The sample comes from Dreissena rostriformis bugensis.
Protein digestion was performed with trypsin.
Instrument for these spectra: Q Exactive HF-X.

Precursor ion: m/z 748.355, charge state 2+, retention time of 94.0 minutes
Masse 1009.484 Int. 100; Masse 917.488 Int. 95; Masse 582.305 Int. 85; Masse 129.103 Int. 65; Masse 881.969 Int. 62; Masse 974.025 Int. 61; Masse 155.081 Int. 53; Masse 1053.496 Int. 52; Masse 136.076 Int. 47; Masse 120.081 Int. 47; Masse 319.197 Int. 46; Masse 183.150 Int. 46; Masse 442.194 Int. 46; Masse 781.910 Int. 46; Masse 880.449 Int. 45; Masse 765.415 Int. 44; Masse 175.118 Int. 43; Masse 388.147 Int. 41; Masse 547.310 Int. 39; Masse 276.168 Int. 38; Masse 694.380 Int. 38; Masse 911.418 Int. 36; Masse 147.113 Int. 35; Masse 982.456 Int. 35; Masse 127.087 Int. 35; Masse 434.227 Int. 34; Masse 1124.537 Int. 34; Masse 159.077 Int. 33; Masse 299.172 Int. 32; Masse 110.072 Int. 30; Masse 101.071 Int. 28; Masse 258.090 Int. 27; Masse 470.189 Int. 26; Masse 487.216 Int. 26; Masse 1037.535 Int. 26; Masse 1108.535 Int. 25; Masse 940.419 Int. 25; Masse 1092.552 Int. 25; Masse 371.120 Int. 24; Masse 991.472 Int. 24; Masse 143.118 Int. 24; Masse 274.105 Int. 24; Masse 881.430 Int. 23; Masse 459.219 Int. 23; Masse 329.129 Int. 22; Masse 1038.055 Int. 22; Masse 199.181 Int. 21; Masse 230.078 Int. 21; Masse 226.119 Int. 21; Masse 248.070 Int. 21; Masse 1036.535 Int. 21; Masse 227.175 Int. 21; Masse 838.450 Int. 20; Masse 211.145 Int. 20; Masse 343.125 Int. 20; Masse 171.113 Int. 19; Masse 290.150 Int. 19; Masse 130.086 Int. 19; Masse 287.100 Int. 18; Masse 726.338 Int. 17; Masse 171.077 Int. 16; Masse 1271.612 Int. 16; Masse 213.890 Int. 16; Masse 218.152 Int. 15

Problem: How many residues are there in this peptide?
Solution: It has 14 residues.

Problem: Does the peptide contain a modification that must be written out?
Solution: None to report.

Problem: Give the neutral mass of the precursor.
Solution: 1494.695 Da, where the mass equals 2 times (m/z − 1.00728).

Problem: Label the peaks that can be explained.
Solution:
147.11: y(1)
218.15: y(2)
319.20: y(3)
434.23: y(4)
547.31: y(5)
694.38: y(6)
765.42: y(7)
880.45: y(8)
1009.48: y(9)
159.08: b(2)
274.11: b(3)
388.15: b(4)
487.22: b(5)
129.10: y(1)-H2O
130.09: y(1)-NH3
991.47: y(9)-H2O
371.12: b(4)-NH3
470.19: b(5)-NH3
459.22: a(5)
287.10: int. GDN
120.08: imm F

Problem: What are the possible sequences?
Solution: TGDNVEDAFLDTAK
Confidence: very likely
Also possible: none close